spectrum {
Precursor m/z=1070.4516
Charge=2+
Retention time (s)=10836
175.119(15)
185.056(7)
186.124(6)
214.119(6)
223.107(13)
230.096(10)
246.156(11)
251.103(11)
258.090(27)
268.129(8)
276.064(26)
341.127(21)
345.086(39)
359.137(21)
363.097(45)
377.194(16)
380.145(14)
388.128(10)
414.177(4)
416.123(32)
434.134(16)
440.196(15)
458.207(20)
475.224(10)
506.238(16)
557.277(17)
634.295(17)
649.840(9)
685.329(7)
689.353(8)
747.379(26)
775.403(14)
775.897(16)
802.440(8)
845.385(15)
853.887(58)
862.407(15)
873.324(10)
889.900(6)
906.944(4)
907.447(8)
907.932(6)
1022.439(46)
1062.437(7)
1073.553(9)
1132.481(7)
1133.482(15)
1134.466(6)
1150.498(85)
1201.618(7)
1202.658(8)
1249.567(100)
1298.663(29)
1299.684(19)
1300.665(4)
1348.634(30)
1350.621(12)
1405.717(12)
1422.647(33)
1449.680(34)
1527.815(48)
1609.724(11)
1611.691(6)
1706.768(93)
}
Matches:
1) C[Carbamidomethyl]DSAPC[Carbamidomethyl]TVVQC[Carbamidomethyl]DLQEMAR, 0.99
Modifications: carbamidomethylation on C1, carbamidomethylation on C6 and carbamidomethylation on C11 | Calculated mass: 2138.8853 Da | Precursor error: +1.5 ppm | Explained intensity: 69% | Cleavages seen: 16 of 17 | Protein match: Integrin alpha-IIb (ITGA2B, P08514) | Position in protein: 911-928 | Order not shown by the fragments: C1-D2
Peaks accounted for: 175.119 [y1], 230.096 [internal-PC[Carbamidomethyl]-CO], 246.156 [y2], 258.090 [internal-PC[Carbamidomethyl]], 276.064 [b2], 341.127 [internal-PC[Carbamidomethyl]T-H2O], 345.086 [b3-H2O], 359.137 [internal-PC[Carbamidomethyl]T], 363.097 [b3], 377.194 [y3], 416.123 [b4-H2O], 434.134 [b4], 458.207 [internal-PC[Carbamidomethyl]TV], 506.238 [y4], 557.277 [internal-PC[Carbamidomethyl]TVV], 634.295 [y5], 685.329 [internal-PC[Carbamidomethyl]TVVQ], 747.379 [y6], 845.385 [y7-NH3], 853.887 [y14^2+], 862.407 [y7], 873.324 [b8-H2O], 1022.439 [y8], 1132.481 [y9-H2O], 1150.498 [y9], 1249.567 [y10], 1348.634 [y11], 1449.680 [y12], 1609.724 [y13], 1706.768 [y14]

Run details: Source species: Homo sapiens. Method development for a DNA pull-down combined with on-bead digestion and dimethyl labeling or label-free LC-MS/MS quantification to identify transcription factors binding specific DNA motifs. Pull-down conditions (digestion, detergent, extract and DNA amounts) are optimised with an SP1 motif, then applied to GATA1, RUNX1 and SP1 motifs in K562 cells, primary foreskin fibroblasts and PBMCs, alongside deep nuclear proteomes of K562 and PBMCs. Recorded for this sample: material: peripheral blood mononuclear cell nuclear extract; treatment: none (nuclear proteome); extract: nuclear extract, FASP digest; method: label-free, UPS2 spike-in. Spectra were acquired by HCD fragmentation.